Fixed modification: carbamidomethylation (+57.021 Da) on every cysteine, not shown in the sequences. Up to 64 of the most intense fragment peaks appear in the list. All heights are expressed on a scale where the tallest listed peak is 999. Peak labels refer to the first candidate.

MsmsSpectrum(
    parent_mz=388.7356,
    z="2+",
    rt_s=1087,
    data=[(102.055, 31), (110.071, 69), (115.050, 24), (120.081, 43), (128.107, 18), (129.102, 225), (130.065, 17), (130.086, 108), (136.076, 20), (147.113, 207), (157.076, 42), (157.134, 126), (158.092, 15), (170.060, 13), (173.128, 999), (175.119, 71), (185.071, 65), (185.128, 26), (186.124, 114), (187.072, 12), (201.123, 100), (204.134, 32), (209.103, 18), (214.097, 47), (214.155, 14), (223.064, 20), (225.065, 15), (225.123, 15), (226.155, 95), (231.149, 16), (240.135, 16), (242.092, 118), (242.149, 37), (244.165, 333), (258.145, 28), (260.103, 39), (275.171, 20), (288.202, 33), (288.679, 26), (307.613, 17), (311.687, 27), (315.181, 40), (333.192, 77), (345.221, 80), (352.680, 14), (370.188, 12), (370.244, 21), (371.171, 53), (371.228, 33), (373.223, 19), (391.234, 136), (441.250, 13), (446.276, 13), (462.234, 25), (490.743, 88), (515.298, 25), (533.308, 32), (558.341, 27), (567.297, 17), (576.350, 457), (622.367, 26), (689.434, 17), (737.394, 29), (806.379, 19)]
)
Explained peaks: 147.113 y1 | 244.165 y2 | 391.234 y3 | 533.308 b5 | 129.102 y1-H2O | 130.086 y1-NH3 | 226.155 y2-H2O | 373.223 y3-H2O | 515.298 b5-H2O | 120.081 immonium F
Top candidate: KISGFPK (35%); alternatively KLSGFPK (35%); alternatively KIFSGPK (15%)
Observed mass: 775.457 Da

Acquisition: Peptides were generated by digestion with trypsin. Instrument | Q Exactive HF-X.